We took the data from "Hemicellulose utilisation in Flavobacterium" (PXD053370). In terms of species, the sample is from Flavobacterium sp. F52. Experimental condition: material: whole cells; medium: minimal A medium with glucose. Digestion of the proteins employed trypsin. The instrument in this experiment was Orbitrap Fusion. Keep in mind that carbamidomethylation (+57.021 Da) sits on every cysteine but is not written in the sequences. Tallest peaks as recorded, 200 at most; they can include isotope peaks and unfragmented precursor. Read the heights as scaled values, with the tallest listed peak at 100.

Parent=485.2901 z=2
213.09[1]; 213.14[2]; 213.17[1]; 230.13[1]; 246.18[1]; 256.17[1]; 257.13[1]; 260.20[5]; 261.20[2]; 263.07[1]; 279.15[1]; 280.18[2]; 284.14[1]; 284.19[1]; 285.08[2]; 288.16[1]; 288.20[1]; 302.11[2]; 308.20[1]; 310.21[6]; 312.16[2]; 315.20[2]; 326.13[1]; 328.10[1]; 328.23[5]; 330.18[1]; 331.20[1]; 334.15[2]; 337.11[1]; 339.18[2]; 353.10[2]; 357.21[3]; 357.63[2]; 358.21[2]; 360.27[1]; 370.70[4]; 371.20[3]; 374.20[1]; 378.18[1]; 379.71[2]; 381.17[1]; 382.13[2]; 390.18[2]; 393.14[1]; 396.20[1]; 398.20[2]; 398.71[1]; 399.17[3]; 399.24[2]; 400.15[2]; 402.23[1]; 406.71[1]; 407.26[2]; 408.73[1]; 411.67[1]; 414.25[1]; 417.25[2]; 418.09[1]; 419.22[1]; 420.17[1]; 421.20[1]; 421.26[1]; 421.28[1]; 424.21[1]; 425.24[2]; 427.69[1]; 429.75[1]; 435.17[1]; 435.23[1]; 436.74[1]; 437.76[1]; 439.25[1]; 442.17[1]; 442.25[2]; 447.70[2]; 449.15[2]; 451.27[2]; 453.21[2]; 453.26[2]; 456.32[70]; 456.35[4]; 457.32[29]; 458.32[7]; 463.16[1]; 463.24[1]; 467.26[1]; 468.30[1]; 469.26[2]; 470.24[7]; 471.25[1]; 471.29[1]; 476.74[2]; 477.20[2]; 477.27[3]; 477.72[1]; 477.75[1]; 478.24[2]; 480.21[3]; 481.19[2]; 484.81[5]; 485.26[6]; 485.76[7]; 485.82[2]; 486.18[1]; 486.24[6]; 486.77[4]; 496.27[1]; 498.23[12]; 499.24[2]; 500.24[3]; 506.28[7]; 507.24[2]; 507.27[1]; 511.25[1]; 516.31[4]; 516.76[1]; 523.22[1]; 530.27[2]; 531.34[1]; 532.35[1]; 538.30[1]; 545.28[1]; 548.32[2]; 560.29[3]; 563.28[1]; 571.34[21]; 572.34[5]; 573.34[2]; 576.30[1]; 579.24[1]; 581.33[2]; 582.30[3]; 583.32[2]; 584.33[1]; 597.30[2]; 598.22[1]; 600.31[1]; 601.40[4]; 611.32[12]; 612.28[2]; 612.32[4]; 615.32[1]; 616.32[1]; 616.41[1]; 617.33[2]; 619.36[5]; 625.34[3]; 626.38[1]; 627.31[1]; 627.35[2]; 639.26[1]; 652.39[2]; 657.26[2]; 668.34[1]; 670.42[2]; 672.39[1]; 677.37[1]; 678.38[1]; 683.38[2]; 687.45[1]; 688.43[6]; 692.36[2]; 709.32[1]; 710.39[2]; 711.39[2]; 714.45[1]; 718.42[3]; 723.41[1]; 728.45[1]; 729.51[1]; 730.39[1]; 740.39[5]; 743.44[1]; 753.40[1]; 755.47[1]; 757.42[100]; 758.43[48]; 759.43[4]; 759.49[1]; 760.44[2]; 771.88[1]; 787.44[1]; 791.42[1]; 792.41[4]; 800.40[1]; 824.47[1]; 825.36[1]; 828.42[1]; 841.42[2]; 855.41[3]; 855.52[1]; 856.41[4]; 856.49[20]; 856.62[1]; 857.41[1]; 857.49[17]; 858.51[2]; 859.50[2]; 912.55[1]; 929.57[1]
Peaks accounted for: 260.20: y_2, 456.32: y_4, 571.34: y_5, 757.42: y_6, 856.49: y_7, 399.24: b_3, 611.32: b_5, 710.39: b_6, 740.39: y_6-NH3, 370.70: y_6-NH3++, 583.32: a_5, 213.09: internal-DP, 302.11: internal-WD, 310.21: internal-PVL, 312.16: internal-DPV, 399.17: internal-WDP, 425.24: internal-DPVL, 498.23: internal-VWDP, 261.20: y_2 M+1, 457.32: y_4 M+1, 458.32: y_4 M+2, 572.34: y_5 M+1, 584.33: a_5 M+1, 612.32: b_5 M+1, 711.39: b_6 M+1, 758.43: y_6 M+1, 759.43: y_6 M+2, 760.44: y_6 M+3, 857.49: y_7 M+1
Interpretation: IVWDPVLK [99%]
Mods: none; Elemental formula: C48H76N10O11; Precursor mass error: -4.0 ppm; Neutral mass: 968.566 Da; Order not fixed by the main ion series: L7-K8